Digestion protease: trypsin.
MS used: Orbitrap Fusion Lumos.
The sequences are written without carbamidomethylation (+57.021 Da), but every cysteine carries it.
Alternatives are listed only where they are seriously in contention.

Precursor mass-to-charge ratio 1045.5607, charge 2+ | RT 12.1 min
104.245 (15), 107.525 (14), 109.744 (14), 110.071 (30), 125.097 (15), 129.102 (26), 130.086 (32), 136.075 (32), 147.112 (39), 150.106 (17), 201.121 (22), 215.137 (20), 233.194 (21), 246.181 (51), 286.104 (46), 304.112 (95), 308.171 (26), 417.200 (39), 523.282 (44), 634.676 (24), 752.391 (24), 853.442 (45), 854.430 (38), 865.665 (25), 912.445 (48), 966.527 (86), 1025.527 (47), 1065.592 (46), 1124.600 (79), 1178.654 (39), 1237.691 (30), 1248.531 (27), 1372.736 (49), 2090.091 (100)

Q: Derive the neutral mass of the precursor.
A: The value is 2089.107 Da, the product of (m/z − 1.00728) and 2.

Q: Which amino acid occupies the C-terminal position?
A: Lysine, symbol K.

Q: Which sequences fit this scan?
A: TSDISTLGHLVITTQGGYVK
Assignment confidence: 0.99

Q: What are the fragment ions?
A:
- 110.071: Imm-H
- 129.102: y1-H2O
- 130.086: y1-NH3
- 136.075: Imm-Y
- 147.112: y1
- 215.137: internal TL
- 246.181: y2
- 286.104: b3-H2O
- 304.112: b3
- 308.171: internal LGH
- 417.200: b4
- 523.282: y5
- 752.391: y7
- 853.442: y8
- 912.445: b9
- 966.527: y9
- 1025.527: b10
- 1065.592: y10
- 1124.600: b11
- 1237.691: b12
- 1372.736: y13

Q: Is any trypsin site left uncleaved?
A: Zero missed sites.

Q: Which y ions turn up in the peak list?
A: y1, y2, y5, y7, y8, y9, y10 and y13.